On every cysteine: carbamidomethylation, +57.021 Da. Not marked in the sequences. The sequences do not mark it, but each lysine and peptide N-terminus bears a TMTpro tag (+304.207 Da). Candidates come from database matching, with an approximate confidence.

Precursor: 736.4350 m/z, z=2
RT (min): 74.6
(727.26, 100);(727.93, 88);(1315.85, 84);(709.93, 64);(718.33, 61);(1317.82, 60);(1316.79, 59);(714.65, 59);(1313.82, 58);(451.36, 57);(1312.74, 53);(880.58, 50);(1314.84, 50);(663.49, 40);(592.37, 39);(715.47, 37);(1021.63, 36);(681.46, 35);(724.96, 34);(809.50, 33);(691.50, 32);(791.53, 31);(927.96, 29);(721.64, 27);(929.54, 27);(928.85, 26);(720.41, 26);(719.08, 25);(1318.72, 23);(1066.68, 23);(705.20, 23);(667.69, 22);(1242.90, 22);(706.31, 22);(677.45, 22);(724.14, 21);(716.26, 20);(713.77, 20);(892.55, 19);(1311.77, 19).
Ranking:
1. TSVAGATEK [firm]
Modified residues: only the fixed ones | Bonds covered: 7 of 8 | Protein's organism: Homo sapiens | Neutral mass: 1470.855 Da
Annotation:
451.36 → y1
592.37 → b3
663.49 → b4
681.46 → y3
720.41 → b5
727.26 → precursor-H2O^2
791.53 → b6
809.50 → y5
880.58 → y6
892.55 → b7
1021.63 → b8
1066.68 → y8

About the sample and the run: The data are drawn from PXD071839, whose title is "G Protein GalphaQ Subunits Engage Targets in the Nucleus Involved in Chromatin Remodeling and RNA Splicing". Organism of origin: Homo sapiens. Biotin labeling (500 µM, 1 h), streptavidin pulldown, on-bead trypsin digestion, TMT10plex labeling, high-pH reversed-phase fractionation into 8 fractions; nano-LC C18 on Orbitrap Fusion with multinotch SPS-MS3; Proteome Discoverer 2.4. Sample details: strain: HEK293A; material: cells; extract: streptavidin pulldown of biotinylated proteins; multiplexed conditions: Galphaq(Q209L)-TurboID, Galphaq(wild type)-TurboID, TurboID-CaaX control. Digestion was done with trypsin. Instrument and fragmentation method: Orbitrap Fusion, CID. Low-resolution MS/MS; allow 0.5 m/z on fragment masses.